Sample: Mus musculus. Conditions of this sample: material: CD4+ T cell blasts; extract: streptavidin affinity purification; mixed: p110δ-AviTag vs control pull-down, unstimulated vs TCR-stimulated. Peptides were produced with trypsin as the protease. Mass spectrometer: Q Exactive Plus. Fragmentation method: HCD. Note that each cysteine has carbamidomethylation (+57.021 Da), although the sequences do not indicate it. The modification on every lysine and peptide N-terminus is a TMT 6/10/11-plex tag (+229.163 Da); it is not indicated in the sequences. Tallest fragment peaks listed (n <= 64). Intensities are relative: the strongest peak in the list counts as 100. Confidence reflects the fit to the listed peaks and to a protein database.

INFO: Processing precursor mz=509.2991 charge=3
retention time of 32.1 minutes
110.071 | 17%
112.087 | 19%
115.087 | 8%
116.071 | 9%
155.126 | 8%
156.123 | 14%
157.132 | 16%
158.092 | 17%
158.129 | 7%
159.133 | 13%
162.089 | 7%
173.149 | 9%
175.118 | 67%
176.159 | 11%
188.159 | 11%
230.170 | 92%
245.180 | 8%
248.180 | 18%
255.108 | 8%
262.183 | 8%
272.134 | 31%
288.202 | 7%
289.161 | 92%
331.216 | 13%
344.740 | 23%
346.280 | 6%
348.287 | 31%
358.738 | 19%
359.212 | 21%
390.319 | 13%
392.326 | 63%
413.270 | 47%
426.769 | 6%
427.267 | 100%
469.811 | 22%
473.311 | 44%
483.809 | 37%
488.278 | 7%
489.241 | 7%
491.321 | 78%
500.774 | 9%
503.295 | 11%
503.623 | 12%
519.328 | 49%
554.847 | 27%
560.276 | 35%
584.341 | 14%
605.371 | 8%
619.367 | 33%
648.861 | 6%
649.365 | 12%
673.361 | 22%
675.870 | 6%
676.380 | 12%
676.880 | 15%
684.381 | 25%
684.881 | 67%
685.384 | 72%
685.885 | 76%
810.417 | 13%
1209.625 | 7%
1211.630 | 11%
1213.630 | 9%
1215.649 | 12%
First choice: EKHLAAENR [99%]
PTMs: only the fixed ones; Calculated mass: 1524.8778 Da; Precursor error: -1.5 ppm; Share of listed intensity explained: 47%; Cleavages seen: 8 of 8; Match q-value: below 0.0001; Taxon: Mus musculus; Stretches of unproven order: none
Peak identities: 110.071 (immonium H), 112.087 (immonium R-17), 158.092 (y1-17), 175.118 (y1), 230.170 (tag ion), 272.134 (y2-17), 289.161 (y2), 331.216 (a1), 358.738 (b2^2+), 359.212 (b1), 427.267 (b3^2+), 483.809 (b4^2+), 489.241 (y4), 503.295 (precursor-18^3+), 503.623 (precursor-17^3+), 519.328 (b5^2+), 554.847 (b6^2+), 560.276 (y5), 584.341 (y8^2+), 619.367 (b7^2+), 673.361 (y6), 810.417 (y7)